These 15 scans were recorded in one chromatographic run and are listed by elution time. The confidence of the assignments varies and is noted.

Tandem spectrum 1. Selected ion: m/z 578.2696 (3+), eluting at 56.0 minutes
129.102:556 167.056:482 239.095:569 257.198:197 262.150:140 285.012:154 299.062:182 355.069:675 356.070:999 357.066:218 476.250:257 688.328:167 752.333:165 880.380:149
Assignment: KKTVGS(ph)ATQEM(ox)DVSR (possible, 40%); KKT(ph)VGSATQEM(ox)DVSR (unlikely, 35%); KKTVGSAT(ph)QEM(ox)DVSR (unlikely, 10%)
The peaks do not settle the modification site.
Species: Caenorhabditis elegans
Fragment annotation for the first candidate:
262.150 y2
476.250 y4
752.333 y6
880.380 y7
257.198 b2
129.102 b2^2
688.328 y6-64

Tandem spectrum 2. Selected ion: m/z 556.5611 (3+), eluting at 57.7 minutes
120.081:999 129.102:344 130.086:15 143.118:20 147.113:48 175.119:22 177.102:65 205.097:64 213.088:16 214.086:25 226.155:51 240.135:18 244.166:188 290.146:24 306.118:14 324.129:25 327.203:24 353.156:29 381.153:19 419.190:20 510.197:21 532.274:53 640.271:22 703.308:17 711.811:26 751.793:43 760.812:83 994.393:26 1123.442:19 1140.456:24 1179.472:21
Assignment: FGEGHEQENTNT(ph)PK (probable, 90%); FGEGHEQENT(ph)NTPK (unlikely, 10%)
The peaks do not settle the modification site.
Fragment annotation for the first candidate:
147.113 y1
244.166 y2
640.271 y5
1140.456 y9
760.812 y13^2
205.097 b2
129.102 y1-18
130.086 y1-17
226.155 y2-18
327.203 y3-98
994.393 y8-17
711.811 y13-98^2
751.793 y13-18^2
177.102 a2
306.118 int EGH-18
324.129 int EGH
381.153 int GEGH
120.081 imm F

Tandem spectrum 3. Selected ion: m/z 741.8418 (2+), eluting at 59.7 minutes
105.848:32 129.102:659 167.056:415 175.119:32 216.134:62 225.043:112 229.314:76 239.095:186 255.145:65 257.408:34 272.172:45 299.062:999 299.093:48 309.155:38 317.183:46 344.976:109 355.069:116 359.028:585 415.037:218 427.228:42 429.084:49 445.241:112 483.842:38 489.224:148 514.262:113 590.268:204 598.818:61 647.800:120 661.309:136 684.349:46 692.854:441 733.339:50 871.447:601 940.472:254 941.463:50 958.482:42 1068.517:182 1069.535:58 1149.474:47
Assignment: TSKQS(ph)PLATGC(cam)PR (confident, 99%)
Species: Caenorhabditis elegans
Fragment annotation:
175.119 y1
272.172 y2
489.224 y4
590.268 y5
661.309 y6
871.447 y8
647.800 y11^2
317.183 b3
445.241 b4
255.145 y2-17
940.472 y9-98
1068.517 y10-98
1149.474 y10-17
598.818 y11-98^2
427.228 b4-18
514.262 b5-98
692.854 parent-98^2
216.134 int SK

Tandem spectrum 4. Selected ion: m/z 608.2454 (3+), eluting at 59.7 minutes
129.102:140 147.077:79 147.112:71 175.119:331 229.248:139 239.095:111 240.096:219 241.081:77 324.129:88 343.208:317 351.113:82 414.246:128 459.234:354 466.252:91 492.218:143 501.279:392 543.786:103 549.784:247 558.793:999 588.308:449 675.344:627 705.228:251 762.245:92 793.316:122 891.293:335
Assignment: (ac)-SGHS(ph)VDGEEQSSSAPAR (probable, 95%); (ac)-S(ph)GHSVDGEEQSSSAPAR (unlikely, 5%)
The peaks do not settle the modification site.
Species: Caenorhabditis elegans
Fragment annotation for the first candidate:
175.119 y1
343.208 y3
414.246 y4
501.279 y5
588.308 y6
675.344 y7
324.129 b3
705.228 b6
762.245 b7
891.293 b8
492.218 b5-98
793.316 b8-98

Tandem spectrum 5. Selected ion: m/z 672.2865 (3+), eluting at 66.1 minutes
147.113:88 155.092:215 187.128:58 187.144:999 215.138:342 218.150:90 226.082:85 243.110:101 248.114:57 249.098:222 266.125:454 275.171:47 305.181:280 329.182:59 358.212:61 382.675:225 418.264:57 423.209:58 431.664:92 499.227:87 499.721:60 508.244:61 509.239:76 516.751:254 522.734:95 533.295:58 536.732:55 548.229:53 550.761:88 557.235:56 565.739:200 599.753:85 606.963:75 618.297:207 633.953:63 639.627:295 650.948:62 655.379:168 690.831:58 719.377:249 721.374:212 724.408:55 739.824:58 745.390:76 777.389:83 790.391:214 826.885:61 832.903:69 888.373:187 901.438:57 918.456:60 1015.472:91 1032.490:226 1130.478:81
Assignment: HQTGDRS(ph)PLGS(ph)PISM(ox)QK (probable, 85%)
Fragment annotation:
147.113 y1
275.171 y2
509.239 y4
719.377 y6
266.125 b2
431.664 b7^2
536.732 b9^2
358.212 y3-64
655.379 y6-64
423.209 y8-98^2
248.114 b2-18
249.098 b2-17
382.675 b7-98^2
599.753 b11-98^2
639.627 parent-98^3

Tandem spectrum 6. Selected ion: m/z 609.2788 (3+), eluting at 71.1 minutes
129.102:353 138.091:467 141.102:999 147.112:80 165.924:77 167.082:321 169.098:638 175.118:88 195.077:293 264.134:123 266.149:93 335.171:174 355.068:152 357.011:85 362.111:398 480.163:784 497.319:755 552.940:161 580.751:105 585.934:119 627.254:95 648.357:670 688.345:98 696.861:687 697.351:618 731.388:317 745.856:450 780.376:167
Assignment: APPS(ph)PPAPVMHS(ph)PPRK (probable, 90%)
Species: Caenorhabditis elegans
Fragment annotation:
147.112 y1
497.319 y4
697.351 y12^2
169.098 b2
266.149 b3
627.254 b6
129.102 y1-18
648.357 y12-98^2
688.345 y12-18^2
780.376 y14-98^2
335.171 b4-98
141.102 a2
362.111 int PPS(ph)

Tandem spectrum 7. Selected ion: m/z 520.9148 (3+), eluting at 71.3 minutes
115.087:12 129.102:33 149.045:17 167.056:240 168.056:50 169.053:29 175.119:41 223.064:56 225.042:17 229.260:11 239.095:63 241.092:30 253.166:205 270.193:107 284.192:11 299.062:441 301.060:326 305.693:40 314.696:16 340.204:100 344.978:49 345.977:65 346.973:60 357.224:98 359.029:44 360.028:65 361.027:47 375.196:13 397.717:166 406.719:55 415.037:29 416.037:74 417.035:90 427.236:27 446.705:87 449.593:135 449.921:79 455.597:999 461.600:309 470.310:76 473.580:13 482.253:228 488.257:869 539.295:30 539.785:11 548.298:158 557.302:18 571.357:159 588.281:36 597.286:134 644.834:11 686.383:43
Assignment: LRPSRS(ph)DTILS(ph)R (probable, 85%); LRPS(ph)RSDTILS(ph)R (unlikely, 15%)
The peaks do not settle the modification site.
Species: Caenorhabditis elegans
Fragment annotation for the first candidate:
175.119 y1
270.193 b2
305.693 b5^2
446.705 b7^2
357.224 y3-98
470.310 y4-98
571.357 y5-98
686.383 y6-98
597.286 y10-98^2
253.166 b2-17
340.204 b6-98^2
397.717 b7-98^2
644.834 b11-98^2
488.257 parent-98^3

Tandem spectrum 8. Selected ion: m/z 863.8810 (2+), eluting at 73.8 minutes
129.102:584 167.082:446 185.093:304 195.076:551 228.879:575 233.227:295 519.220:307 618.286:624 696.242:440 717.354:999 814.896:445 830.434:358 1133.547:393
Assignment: IS(ph)PSESSEIVNNDQK (likely, 80%); ISPS(ph)ESSEIVNNDQK (unlikely, 10%)
The peaks do not settle the modification site.
Species: Caenorhabditis elegans
Fragment annotation for the first candidate:
618.286 y5
717.354 y6
830.434 y7
1133.547 y10
129.102 y1-18
814.896 parent-98^2
167.082 int PS-18
185.093 int PS

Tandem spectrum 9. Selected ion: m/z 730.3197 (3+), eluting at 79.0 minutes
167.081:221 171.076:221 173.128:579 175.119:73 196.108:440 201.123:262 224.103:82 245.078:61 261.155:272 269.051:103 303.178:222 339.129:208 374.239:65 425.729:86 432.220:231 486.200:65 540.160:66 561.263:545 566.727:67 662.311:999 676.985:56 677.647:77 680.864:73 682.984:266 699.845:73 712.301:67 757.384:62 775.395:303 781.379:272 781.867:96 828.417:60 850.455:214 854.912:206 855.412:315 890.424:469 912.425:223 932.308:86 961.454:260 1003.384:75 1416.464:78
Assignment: TS(ph)PDFYYNRDPQNHLNK (probable, 85%); T(ph)SPDFYYNRDPQNHLNK (unlikely, 15%)
The peaks do not settle the modification site.
Species: Caenorhabditis elegans
Fragment annotation for the first candidate:
261.155 y2
374.239 y3
850.455 y7
425.729 y7^2
699.845 y11^2
781.379 y12^2
854.912 y13^2
912.425 y14^2
269.051 b2
171.076 b2-98
855.412 y13^2 13C

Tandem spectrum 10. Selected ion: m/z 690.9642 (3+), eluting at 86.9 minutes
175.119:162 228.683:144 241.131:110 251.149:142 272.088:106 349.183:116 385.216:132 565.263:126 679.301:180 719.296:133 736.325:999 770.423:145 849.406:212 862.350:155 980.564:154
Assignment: IHS(ph)LAMEASSDLGNSESSR (possible, 55%); IHSLAMEAS(ph)SDLGNSESSR (unlikely, 20%); IHSLAMEASS(ph)DLGNSESSR (unlikely, 15%)
The peaks do not settle the modification site.
Species: Caenorhabditis elegans
Fragment annotation for the first candidate:
175.119 y1
349.183 y3
565.263 y5
679.301 y6
736.325 y7
849.406 y8
251.149 b2
862.350 b7
719.296 y7-17

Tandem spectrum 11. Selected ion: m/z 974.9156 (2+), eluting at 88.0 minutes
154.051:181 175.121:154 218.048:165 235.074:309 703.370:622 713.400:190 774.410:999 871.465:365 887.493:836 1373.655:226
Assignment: SM(ox)SSS(ph)EEDIIAGGGGNTLK (unlikely, 20%); SM(ox)S(ph)SSEEDIIAGGGGNTLK (unlikely, 20%); SM(ox)SS(ph)SEEDIIAGGGGNTLK (unlikely, 15%)
The peaks do not settle the modification site.
Fragment annotation for the first candidate:
703.370 y8
774.410 y9
887.493 y10
235.074 b2

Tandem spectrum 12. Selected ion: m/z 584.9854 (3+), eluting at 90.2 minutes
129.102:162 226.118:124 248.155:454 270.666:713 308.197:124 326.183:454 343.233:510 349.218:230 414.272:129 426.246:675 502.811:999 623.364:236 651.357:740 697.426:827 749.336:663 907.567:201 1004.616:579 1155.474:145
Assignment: RSLS(ph)PQPPLPSVAPVK (likely, 80%); RS(ph)LSPQPPLPSVAPVK (unlikely, 10%)
The peaks do not settle the modification site.
Fragment annotation for the first candidate:
343.233 y3
414.272 y4
697.426 y7
349.218 y7^2
907.567 y9
1004.616 y10
502.811 y10^2
749.336 b6
129.102 y1-18
426.246 b4-98
651.357 b6-98
326.183 b6-98^2
226.118 int PQ
308.197 int PPL

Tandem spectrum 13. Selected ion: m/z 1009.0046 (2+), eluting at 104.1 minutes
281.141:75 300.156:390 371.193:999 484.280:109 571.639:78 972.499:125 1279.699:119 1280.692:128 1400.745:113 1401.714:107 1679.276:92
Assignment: (ac)-ASVAISS(ph)PPLSPLGNNKDK (possible, 60%); (ac)-ASVAIS(ph)SPPLSPLGNNKDK (unlikely, 25%)
The peaks do not settle the modification site.
Species: Caenorhabditis elegans
Fragment annotation for the first candidate:
972.499 y9
1279.699 y12
300.156 b3
371.193 b4
484.280 b5
1280.692 y12 13C

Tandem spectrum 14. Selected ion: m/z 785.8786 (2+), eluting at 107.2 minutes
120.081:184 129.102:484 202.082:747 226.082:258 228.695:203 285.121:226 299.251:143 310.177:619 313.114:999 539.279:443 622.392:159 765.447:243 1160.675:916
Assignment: DS(ph)QPANILLTQKY (probable, 90%)
Species: Caenorhabditis elegans
Fragment annotation:
310.177 y2
539.279 y4
765.447 y6
1160.675 y10
313.114 b3-98
622.392 int PANILL

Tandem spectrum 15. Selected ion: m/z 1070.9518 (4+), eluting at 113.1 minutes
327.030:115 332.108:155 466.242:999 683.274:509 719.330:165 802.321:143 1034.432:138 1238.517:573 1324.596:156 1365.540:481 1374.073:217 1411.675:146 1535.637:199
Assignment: REPT(ph)PPFETDDVAPLSDDKPQFGNQT(ph)PEEDETTFDR (possible, 45%); REPT(ph)PPFETDDVAPLS(ph)DDKPQFGNQTPEEDETTFDR (unlikely, 10%)
The peaks do not settle the modification site.
Fragment annotation for the first candidate:
1238.517 y10
1034.432 b8
1365.540 b11
683.274 b11^2
1535.637 b13
1324.596 y23-98^2
466.242 b4-98
719.330 b13-98^2
332.108 int TDD

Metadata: The origin of the sample is Caenorhabditis elegans. Young adult worms sonicated in PTS buffer; biotinylated proteins enriched on streptavidin agarose; reduced, alkylated, trypsin digested, detergent removed, C18 desalted. Sample conditions: material: whole animals, neuronal proteins labelled by TurboID; genotype: pan-neuronal pkc-1(A160E) gain of function; pan-neuronal TurboID; time: young adult; extract: streptavidin-enriched proteins, phosphopeptides. Proteolysis was carried out with trypsin. The spectra come from Q Exactive HF, and fragmentation was by HCD.